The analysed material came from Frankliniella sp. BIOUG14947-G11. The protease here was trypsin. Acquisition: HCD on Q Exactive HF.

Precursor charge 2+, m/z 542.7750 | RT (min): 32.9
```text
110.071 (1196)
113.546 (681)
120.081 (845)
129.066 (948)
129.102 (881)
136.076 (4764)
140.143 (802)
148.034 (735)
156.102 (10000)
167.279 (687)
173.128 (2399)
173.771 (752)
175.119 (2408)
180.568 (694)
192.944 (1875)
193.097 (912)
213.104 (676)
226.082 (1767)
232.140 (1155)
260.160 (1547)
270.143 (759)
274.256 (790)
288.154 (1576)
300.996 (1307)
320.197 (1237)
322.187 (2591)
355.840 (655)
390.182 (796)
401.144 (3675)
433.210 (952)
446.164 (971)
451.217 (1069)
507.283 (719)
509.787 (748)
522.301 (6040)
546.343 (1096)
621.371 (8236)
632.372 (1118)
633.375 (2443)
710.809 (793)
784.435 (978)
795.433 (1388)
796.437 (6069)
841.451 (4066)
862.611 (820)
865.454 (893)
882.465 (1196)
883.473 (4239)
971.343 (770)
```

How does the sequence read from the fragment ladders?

Precursor m/z = 542.7750, charge = 2+, neutral mass = 1083.535 Da.

y fragments, read from the C-terminus, starting with one water and one proton (19.018):
y1 175.119: +156.101 = R
y2 322.187: +147.068 = F
y ion 522.301: +200.114 = a gap, perhaps L/I + S, or T + V
y ion 621.371: +99.070 = V
y ion 784.435: +163.064 = Y
y ion 841.451: +57.016 = G
Final y -> MH+: 243.09 = a gap, perhaps D + Q, or E + N, or G + W

From these steps alone: <gap 243.09>GYV<gap 200.114>FR.

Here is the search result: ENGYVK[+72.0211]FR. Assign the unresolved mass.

243.09 Da is EN, whose residues add up to 243.086.
200.114 Da is K[+72.0211], whose residues add up to 200.116.
The whole peptide comes to 1083.535 Da, against 1083.535 measured.

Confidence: 0.90
What each peak is: 120.081: Imm-F, 136.076: Imm-Y, 175.119: y1, 226.082: b2-H2O, 322.187: y2, 446.164: b4-H2O, 522.301: y3, 621.371: y4, 784.435: y5, 841.451: y6